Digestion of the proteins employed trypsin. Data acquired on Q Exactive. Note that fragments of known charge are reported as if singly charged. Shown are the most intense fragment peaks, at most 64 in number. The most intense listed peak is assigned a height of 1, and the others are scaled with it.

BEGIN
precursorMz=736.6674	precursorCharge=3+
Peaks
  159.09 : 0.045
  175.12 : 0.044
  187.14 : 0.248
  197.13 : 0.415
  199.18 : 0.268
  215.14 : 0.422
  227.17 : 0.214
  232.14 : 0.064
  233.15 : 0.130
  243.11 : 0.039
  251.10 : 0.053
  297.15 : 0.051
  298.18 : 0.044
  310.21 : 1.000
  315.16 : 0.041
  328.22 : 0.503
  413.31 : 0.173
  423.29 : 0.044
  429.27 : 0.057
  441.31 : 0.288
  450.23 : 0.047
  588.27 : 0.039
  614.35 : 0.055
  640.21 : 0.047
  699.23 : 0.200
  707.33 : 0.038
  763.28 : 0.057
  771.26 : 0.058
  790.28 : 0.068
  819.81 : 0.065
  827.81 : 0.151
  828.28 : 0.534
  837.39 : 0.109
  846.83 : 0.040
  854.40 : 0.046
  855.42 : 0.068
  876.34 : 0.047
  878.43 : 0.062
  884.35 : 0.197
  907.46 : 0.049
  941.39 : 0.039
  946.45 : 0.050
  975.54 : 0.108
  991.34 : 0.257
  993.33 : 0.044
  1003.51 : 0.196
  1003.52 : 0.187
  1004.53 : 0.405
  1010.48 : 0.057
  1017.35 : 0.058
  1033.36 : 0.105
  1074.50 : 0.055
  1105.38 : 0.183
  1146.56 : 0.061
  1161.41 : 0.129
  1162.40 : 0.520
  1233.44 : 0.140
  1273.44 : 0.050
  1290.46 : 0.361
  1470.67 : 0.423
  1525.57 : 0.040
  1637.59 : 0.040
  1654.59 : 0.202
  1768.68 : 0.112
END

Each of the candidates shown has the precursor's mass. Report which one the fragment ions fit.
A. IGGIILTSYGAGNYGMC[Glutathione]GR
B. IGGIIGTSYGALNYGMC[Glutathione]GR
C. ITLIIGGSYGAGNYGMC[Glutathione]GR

C, sequence ITLIIGGSYGAGNYGMC[Glutathione]GR. Matched b and y ions per candidate: 11 for A, 7 for B and 17 for C.

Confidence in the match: 90%
Interpreted peaks:
- 175.12: y1
- 187.14: a2
- 197.13: b2-18
- 199.18: int(LI-28)
- 215.14: b2
- 227.17: int(LI)
- 232.14: y2
- 243.11: int(AGN)
- 251.10: int(SY)
- 310.21: b3-18
- 315.16: int(IGGS)
- 328.22: b3
- 413.31: a4
- 423.29: b4-18
- 441.31: b4
- 640.21: y3
- 771.26: y4
- 790.28: y13-18(2+)
- 827.81: y14(2+)
- 828.28: y5
- 884.35: y15(2+)
- 975.54: b10
- 991.34: y6
- 1105.38: y7
- 1162.40: y8
- 1233.44: y9
- 1273.44: y10-17
- 1290.46: y10
- 1637.59: y14-17
- 1654.59: y14